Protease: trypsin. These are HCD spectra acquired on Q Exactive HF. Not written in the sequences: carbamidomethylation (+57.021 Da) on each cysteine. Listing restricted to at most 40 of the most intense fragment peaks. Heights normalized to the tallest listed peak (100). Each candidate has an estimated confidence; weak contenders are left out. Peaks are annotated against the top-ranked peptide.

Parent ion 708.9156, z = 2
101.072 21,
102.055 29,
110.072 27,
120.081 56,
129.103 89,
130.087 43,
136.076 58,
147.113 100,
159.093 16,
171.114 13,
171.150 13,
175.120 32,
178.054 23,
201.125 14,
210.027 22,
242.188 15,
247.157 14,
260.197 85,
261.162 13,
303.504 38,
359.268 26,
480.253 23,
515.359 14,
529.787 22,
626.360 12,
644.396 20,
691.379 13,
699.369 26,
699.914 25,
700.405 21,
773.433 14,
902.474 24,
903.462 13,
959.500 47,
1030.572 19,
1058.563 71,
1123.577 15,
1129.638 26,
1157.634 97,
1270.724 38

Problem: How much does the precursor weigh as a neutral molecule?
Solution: That works out to 1415.817 Da: (m/z − 1.00728) × 2.

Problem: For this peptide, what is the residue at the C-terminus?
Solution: K (lysine).

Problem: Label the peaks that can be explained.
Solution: 147.113: y1 +K; 260.197: y2 +I; 359.268: y3 +V; 515.359: y5 +GV; 644.396: y6 +E; 626.360: b5; 773.433: b6 +F; 902.474: b7 +E; 959.500: b8 +G; 480.253: b8^2+; 1058.563: b9 +V; 529.787: b9^2+; 1157.634: b10 +V; 1270.724: b11 +I; 129.103: y1-18; 130.087: y1-17; 242.188: y2-18; 102.055: a1; 1030.572: a9; 1129.638: a10; 699.914: parent-18^2+; 700.405: parent-17^2+; 261.162: int. LF; 101.072: imm(Q); 120.081: imm(F)

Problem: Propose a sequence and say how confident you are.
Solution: ERVQLFEGVVIK [firm]

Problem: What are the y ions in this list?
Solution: y1, y2, y3, y5 and y6.

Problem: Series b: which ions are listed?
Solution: b5, b6, b7, b8, b9, b10 and b11.

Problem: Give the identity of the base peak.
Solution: The peak at m/z 147.113 is y1: the last residue (K), charge 1+.

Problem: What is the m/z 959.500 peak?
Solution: The annotation at m/z 959.500 is b8, which stands for the first 8 residues (ERVQLFEG), charge 1+.